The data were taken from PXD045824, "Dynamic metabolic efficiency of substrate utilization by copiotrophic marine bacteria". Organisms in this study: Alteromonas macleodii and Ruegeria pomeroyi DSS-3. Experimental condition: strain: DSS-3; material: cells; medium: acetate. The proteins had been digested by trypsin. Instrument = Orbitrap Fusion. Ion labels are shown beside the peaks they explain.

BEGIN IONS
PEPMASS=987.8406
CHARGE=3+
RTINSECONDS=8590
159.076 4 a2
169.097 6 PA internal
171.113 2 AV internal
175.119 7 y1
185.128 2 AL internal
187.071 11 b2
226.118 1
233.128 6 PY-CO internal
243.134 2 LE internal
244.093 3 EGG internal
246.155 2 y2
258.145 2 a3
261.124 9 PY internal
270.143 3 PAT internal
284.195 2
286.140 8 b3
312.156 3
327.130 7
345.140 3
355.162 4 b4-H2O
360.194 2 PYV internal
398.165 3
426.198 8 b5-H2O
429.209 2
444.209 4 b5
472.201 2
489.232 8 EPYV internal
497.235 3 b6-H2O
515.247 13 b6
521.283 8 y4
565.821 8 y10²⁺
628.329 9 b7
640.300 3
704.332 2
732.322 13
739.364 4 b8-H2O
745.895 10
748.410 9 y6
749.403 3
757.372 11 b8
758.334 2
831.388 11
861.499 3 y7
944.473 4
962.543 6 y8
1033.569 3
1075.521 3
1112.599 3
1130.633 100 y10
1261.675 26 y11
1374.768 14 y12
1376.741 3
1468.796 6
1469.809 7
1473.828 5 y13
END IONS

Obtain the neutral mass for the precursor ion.
2960.500 Da, which is the difference m/z − 1.00728 multiplied by 3.

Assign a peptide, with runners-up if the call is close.
DAVSAALEPYVEGGEVLMPATINLFQAR, probability 99%